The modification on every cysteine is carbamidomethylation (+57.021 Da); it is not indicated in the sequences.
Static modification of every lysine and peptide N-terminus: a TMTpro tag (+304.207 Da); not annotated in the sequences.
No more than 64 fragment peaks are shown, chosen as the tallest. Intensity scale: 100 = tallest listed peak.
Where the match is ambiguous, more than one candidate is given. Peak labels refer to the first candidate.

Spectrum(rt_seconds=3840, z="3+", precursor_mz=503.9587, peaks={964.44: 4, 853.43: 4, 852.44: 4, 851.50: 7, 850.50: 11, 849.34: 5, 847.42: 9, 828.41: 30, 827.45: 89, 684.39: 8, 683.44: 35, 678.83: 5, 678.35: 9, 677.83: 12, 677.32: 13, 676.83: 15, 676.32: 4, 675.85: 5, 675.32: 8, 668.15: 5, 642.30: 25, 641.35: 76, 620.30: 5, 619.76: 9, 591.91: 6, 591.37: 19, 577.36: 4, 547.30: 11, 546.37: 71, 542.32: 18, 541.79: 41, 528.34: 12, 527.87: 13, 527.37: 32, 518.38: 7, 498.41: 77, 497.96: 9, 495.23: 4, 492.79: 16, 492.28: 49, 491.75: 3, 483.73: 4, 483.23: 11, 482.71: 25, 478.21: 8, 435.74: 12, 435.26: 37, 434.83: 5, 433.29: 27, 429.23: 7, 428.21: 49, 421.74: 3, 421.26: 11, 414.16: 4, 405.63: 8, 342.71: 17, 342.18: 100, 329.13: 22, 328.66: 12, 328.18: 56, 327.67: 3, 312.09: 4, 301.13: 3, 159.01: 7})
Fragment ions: 159.01 [immonium W], 342.18 [b(3)^2+], 414.16 [y(7)^2+], 428.21 [y(4)], 429.23 [y(4) iso1], 433.29 [b(1)], 435.26 [b(4)^2+], 482.71 [y(8)^2+], 492.28 [b(5)^2+], 497.96 [precursor-18^3+], 518.38 [a(2)], 527.37 [y(5)], 541.79 [b(6)^2+], 546.37 [b(2)], 547.30 [b(2) iso1], 591.37 [b(7)^2+], 619.76 [b(8)^2+], 641.35 [y(6)], 642.30 [y(6) iso1], 683.44 [b(3)], 684.39 [b(3) iso1], 827.45 [y(7)], 828.41 [y(7) iso1], 964.44 [y(8)]
Possible peptides:
* QIHWNVVGPR	99%
Calculated mass: 1508.8537 Da
Bonds covered: 8 of 9
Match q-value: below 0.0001
Protein match: Non-specific DNA-binding protein Dps / Iron-binding ferritin-like antioxidant protein / Ferroxidase (KY5_5884, A0A291QH19)
Organism: Streptomyces formicae
Observed mass: 1508.854 Da
Residues whose order the peaks leave open: P9-R10

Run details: The sample comes from Streptomyces formicae. Experimental condition: material: whole-cell biomass; medium: SFM agar; time: 5 days growth. Peptides were generated by digestion with trypsin. Mass spectrometer: Orbitrap Eclipse. Fragmentation method: CID. The fragment scans are low resolution (about ±0.5 m/z).